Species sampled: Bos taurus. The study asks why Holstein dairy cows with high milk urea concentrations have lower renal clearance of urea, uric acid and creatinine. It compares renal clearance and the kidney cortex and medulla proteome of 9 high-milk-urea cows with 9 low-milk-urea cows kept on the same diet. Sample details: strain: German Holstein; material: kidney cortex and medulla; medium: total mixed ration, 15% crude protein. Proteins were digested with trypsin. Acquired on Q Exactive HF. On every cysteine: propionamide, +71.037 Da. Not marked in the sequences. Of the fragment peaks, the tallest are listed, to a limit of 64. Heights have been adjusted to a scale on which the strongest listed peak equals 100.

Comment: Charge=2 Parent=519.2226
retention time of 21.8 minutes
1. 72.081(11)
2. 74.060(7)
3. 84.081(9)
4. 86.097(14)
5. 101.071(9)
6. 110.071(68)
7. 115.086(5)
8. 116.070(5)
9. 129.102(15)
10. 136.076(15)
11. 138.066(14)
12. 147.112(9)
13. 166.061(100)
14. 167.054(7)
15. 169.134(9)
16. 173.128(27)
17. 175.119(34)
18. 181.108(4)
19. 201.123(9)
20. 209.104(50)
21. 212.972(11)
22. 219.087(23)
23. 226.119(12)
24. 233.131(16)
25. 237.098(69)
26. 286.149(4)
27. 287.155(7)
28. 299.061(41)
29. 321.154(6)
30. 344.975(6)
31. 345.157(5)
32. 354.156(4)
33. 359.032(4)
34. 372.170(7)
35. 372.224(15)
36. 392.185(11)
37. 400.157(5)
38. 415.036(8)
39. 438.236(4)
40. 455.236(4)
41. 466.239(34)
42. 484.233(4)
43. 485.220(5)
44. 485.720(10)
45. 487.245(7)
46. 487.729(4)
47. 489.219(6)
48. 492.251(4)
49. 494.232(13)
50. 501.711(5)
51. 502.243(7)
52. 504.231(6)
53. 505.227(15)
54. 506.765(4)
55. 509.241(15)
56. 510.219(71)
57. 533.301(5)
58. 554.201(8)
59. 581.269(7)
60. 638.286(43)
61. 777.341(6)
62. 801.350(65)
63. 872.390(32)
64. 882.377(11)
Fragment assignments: 175.12 y1; 466.24 y3; 581.27 y4; 638.29 y5; 801.35 y6; 872.39 y7; 166.06 b1; 237.10 b2; 400.16 b3; 321.15 y2-NH3; 219.09 b2-H2O; 554.20 b5-H2O; 138.07 a1; 209.10 a2; 372.17 a3; 510.22 precursor-H2O^2; 101.07 imm. Q; 110.07 imm. H; 136.08 imm. Y
Candidate: (+27.99)-HAYGDQYR
Confidence: 0.90
Molecular formula: C45H60N14O15 | Calculated mass: 1036.4363 Da | Mass error: -5.4 ppm | Share of listed intensity explained: 62% | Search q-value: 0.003 | Residues the ladder does not order: Q6-Y7